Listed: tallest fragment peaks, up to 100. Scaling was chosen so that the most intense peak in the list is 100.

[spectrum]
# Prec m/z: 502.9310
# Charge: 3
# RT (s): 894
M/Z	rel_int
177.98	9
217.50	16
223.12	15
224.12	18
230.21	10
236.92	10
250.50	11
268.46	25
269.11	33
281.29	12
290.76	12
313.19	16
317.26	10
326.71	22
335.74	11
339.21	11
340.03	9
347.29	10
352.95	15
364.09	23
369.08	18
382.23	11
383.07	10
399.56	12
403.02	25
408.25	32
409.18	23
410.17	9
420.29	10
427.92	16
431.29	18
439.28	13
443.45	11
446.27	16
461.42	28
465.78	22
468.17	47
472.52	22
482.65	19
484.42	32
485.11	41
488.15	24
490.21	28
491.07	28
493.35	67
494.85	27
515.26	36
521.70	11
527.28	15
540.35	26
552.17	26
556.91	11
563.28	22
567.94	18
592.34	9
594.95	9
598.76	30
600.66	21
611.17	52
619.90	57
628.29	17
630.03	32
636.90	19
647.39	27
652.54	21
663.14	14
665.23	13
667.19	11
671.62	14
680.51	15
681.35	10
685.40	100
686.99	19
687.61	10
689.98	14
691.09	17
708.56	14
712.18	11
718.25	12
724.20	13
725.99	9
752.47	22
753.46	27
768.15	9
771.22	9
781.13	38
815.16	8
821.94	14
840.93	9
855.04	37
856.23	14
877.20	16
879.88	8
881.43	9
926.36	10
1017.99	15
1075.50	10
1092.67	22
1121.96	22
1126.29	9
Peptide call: HMIASSVEHPAVTK
How sure: 99%
Precursor mass error: +3.4 ppm | Bonds covered: 8 of 13 | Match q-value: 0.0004 | Organism: Trichococcus patagoniensis | Measured neutral mass: 1505.771 Da | Residues whose order the peaks leave open: A4-S5, S6-V7, E8-H9, P10-A11, T13-K14
Ion assignments: b2 = 269.11, y3 = 347.29, b3 = 382.23, y9^2+ = 484.42, y5 = 515.26, b5 = 540.35, y11^2+ = 563.28, y12^2+ = 619.90, b12^2+ = 630.03, y13^2+ = 685.40, y7 = 781.13

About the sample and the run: Sample organism: Trichococcus patagoniensis. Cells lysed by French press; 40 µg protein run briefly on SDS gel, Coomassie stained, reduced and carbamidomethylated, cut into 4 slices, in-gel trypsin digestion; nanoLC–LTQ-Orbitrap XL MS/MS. The sample: strain: DSM 18806T; material: cells; treatment: growth at 30 °C; extract: French press lysate, in-gel tryptic digest; fraction: gel slice c. The proteins underwent trypsin digestion. Fragmentation method: CID. Low-resolution MS/MS; allow 0.5 m/z on fragment masses.